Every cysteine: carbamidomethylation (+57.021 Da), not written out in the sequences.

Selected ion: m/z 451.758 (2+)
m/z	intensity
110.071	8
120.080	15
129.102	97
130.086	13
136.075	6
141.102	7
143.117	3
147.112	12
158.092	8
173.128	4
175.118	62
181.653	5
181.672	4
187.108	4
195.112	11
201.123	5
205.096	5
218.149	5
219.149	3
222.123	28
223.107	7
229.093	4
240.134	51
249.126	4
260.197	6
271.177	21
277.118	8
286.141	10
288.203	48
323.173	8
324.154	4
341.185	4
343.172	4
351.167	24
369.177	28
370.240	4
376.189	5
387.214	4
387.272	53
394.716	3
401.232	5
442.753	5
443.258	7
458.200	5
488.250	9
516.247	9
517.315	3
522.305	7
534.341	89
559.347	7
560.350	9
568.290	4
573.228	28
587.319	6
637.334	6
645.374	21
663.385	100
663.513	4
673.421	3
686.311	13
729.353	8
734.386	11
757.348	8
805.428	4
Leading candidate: (pyro)-QKEFVLR - 99%
Mods: cyclisation to pyroglutamate on the N-terminus
Molecular formula: C42H67N11O11
Matched intensity: 62%
Bonds covered: 5 of 6
From protein: Glutamine synthetase (glnA2, P9WN37)
Residues: 4-10
Species: Mycobacterium tuberculosis
Stretches of unproven order: Q1-K2
Fragment matches:
175.118	y1
288.203	y2
387.272	y3
534.341	y4
663.385	y5
240.134	b2
369.177	b3
516.247	b4
158.092	y1-NH3
271.177	y2-NH3
370.240	y3-NH3
517.315	y4-NH3
645.374	y5-H2O
222.123	b2-H2O
223.107	b2-NH3
351.167	b3-H2O
341.185	a3
488.250	a4
442.753	p-H2O++
249.126	int. EF-CO
277.118	int. EF
376.189	int. EFV
120.080	immonium F

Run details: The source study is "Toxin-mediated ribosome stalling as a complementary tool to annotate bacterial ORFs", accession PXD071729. The sample material stems from Mycobacterium tuberculosis H37Rv. The protein sample was treated with trypsin for digestion. For these measurements the instrument was Orbitrap Eclipse.